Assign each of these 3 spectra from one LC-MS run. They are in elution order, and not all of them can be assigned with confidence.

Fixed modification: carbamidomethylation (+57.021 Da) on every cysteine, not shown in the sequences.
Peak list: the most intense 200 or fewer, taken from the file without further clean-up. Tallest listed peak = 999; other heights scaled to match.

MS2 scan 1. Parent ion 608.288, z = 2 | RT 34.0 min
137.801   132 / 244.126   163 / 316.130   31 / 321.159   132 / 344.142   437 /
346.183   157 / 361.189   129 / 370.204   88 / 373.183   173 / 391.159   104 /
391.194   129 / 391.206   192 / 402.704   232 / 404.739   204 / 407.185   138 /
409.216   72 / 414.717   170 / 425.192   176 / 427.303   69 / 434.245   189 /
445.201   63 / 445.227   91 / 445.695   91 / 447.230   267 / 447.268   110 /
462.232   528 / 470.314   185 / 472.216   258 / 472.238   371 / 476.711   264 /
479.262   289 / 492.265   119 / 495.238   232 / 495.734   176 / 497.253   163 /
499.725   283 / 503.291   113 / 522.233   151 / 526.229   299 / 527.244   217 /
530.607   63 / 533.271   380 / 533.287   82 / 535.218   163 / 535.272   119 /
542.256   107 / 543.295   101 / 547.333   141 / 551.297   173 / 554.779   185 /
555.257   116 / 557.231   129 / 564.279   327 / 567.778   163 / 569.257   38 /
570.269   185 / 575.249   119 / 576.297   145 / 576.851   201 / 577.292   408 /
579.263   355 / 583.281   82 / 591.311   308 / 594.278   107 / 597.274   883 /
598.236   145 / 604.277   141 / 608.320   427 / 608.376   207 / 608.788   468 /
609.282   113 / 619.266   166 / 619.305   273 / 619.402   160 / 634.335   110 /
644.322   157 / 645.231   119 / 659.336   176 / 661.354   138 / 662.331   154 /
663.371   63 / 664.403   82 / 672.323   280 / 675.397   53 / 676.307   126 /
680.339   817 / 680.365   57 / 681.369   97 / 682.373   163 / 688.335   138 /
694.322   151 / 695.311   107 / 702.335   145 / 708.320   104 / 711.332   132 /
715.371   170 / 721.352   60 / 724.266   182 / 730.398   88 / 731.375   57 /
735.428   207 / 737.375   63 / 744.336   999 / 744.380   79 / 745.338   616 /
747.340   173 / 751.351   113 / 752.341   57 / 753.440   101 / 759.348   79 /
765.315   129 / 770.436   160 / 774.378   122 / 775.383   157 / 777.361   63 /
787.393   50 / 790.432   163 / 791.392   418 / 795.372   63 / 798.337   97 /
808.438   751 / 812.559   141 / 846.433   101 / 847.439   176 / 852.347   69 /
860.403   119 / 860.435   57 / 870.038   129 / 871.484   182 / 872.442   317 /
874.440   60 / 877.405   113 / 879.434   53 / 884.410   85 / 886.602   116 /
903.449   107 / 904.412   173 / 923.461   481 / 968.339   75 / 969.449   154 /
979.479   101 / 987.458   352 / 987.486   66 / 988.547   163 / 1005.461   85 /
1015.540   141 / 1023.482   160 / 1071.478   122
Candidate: DLDKFATMM[Oxidation]K
Assignment confidence: moderate
Competing matches: DLDKFATM[Oxidation]MK (very low)
Same sequence; the site is what is uncertain.
Identified fragments (first sequence):
* 344.14 = b3
* 361.19 = y3-CH4SO
* 391.19 = internal-DKF
* 425.19 = y3
* 462.23 = internal-DKFA
* 472.24 = b4
* 526.23 = y4
* 533.27 = y5-CH4SO
* 542.26 = y9-NH3++
* 579.26 = y5-H2O
* 591.31 = a5
* 597.27 = y5
* 619.31 = b5
* 672.32 = b6-H2O
* 680.34 = y6-CH4SO
* 744.34 = y6
* 745.34 = y6 isotope
* 774.38 = b7-NH3
* 791.39 = b7
* 808.44 = y7-CH4SO
* 872.44 = y7
* 904.41 = b8-H2O
* 923.46 = y8-CH4SO
* 969.45 = y8-H2O
* 987.46 = y8
* 1005.46 = b9-CH4SO

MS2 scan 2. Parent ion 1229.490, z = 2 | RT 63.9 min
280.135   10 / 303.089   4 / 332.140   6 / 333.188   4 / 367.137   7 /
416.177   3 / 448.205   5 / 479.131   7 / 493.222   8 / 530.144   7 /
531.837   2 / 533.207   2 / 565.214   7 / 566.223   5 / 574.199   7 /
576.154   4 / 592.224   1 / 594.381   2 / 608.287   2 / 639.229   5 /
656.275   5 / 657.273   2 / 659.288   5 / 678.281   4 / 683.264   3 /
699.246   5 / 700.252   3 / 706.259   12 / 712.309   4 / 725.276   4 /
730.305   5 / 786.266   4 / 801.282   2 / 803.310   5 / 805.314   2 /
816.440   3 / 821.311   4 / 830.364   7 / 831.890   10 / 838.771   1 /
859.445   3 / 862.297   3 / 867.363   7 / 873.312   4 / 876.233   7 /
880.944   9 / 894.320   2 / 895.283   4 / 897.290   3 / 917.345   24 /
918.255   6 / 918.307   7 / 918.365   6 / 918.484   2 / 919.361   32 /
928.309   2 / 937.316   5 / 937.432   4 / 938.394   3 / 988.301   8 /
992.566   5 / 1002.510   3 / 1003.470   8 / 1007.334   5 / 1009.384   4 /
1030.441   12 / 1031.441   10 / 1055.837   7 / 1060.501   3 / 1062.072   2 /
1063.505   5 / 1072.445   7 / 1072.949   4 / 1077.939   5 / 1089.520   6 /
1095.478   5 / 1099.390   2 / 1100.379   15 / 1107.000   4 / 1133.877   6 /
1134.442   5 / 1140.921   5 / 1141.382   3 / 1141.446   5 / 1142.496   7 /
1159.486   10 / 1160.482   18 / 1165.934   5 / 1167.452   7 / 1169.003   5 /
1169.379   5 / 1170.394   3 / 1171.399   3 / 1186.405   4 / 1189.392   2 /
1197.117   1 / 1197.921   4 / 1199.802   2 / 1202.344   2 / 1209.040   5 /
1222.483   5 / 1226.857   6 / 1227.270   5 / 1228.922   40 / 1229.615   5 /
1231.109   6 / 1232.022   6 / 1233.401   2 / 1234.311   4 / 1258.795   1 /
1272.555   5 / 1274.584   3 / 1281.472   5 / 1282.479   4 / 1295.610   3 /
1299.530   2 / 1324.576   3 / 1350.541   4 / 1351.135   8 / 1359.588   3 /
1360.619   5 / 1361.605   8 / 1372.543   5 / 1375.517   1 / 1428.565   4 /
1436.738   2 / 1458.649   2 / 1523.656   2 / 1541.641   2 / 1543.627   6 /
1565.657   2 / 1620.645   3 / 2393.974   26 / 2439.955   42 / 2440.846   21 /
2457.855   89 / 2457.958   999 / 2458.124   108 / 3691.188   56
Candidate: GCTCLNDDYSLELNM[Oxidation]YCSAR
Assignment confidence: low
Identified fragments:
* 333.19 = y3
* 479.13 = b4
* 493.22 = y4
* 592.22 = b5
* 656.28 = y5
* 657.27 = y5 isotope
* 706.26 = b6
* 803.31 = y6
* 917.35 = y7
* 918.31 = b8-H2O
* 1030.44 = y8
* 1031.44 = y8 isotope
* 1099.39 = b9
* 1159.49 = y9
* 1169.38 = b10-NH3
* 1186.41 = b10
* 1272.56 = y10
* 1281.47 = b11-H2O
* 1282.48 = b11-H2O isotope
* 1295.61 = y11-CH4SO
* 1359.59 = y11
* 1428.57 = b12
* 1541.64 = b13
* 1620.65 = y13-NH3

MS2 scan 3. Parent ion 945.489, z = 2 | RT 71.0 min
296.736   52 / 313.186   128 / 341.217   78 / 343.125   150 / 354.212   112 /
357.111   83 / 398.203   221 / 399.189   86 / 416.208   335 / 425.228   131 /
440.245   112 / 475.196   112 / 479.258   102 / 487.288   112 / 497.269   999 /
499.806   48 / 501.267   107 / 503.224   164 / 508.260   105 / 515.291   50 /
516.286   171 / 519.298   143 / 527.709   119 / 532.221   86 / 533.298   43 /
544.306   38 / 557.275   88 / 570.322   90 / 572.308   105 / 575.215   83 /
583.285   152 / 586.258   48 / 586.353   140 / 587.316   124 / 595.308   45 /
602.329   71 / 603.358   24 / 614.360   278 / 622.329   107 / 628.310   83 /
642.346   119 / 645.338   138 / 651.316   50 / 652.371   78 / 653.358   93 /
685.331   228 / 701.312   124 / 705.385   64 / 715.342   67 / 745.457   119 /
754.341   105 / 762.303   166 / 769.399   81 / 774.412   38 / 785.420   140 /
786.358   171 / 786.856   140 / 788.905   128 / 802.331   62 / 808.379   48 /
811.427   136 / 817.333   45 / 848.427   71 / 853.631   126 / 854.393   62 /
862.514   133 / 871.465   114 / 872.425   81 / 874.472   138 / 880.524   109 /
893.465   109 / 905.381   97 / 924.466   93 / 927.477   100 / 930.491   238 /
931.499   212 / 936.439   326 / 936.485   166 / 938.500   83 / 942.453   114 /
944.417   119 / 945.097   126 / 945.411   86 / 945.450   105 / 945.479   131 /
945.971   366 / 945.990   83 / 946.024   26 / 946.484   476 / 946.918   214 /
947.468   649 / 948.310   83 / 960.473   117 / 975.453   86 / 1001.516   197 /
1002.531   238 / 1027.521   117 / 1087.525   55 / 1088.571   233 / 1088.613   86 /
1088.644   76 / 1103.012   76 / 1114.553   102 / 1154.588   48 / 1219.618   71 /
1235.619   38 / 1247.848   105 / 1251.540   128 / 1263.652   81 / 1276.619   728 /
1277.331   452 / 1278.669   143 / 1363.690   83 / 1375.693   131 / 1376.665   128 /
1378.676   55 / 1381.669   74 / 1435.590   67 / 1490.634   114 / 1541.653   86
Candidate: SAGVTVVGMSAGASIDALQR
Assignment confidence: high
Formula: C78H136N24O28S
Calculated mass: 1888.9677 Da
Intensity explained: 30%
Bond coverage: 9 of 19
Residues whose order the peaks leave open: S1-T5, G12-I15, A17-R20
Identified fragments:
* 313.19 = internal-ALQ
* 398.20 = b5-H2O
* 416.21 = b5
* 487.29 = y4
* 497.27 = b6-H2O
* 501.27 = y10++
* 515.29 = b6
* 586.35 = a7
* 602.33 = y5
* 614.36 = b7
* 653.36 = b8-H2O
* 785.42 = y7-NH3
* 893.47 = y19-NH3++
* 930.49 = y9
* 931.50 = y9 isotope
* 936.49 = prec-H2O++
* 942.45 = b11-H2O
* 960.47 = b11
* 1001.52 = y10
* 1088.57 = y11
* 1219.62 = y12
* 1276.62 = y13
* 1375.69 = y14

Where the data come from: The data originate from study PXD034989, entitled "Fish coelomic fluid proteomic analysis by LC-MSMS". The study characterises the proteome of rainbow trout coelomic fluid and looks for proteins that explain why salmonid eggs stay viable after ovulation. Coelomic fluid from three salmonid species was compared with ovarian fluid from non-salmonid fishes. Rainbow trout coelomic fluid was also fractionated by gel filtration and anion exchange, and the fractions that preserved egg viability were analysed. Digestion: trypsin. Measured on timsTOF Pro.